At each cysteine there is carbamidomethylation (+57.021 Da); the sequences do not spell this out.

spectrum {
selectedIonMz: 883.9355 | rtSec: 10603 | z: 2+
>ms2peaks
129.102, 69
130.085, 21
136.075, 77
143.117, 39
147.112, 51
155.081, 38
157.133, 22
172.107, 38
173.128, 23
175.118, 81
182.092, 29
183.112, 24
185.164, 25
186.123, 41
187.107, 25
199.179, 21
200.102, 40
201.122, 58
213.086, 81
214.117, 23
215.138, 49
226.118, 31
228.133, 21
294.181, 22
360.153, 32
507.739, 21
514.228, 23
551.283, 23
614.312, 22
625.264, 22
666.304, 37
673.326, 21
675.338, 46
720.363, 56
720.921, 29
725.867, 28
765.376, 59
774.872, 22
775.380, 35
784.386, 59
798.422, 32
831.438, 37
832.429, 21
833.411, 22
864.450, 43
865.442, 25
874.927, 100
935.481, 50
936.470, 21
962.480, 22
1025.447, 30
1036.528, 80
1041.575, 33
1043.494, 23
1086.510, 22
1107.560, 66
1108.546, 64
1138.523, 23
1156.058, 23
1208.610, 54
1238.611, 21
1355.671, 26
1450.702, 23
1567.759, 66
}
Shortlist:
1) QAPDFTATAVVDQEFK	99%
Modifications: none | Molecular formula: C79H119N19O27 | Mass error: +2.4 ppm | Intensity explained: 42% | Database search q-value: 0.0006 | Peptide ends: one end was not made by the enzyme
Peak annotations: 874.927 = precursor-H2O(2+) | 1036.528 = y9 | 129.102 = y1-H2O | 1567.759 = y14 | 1107.560 = y10 | 765.376 = y6 | 784.386 = y14(2+) | 1208.610 = y11 | 147.112 = y1 | 935.481 = y8 | 864.450 = y7 | 200.102 = b2 | 172.107 = a2 | 666.304 = y5 | 775.380 = y14-H2O(2+) | 360.153 = int PDF | 182.092 = b2-H2O | 1355.671 = y12 | 551.283 = y4 | 294.181 = y2 | 130.085 = y1-NH3

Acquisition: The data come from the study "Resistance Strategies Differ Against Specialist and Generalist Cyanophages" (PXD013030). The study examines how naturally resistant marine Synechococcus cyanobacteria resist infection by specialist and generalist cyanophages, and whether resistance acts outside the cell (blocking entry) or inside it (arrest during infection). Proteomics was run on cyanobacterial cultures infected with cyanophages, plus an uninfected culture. Experimental condition: organism: Synechococcus; treatment: cyanophage infection. Peptides were generated by digestion with trypsin. MS2 spectra: HCD, acquired on Q Exactive.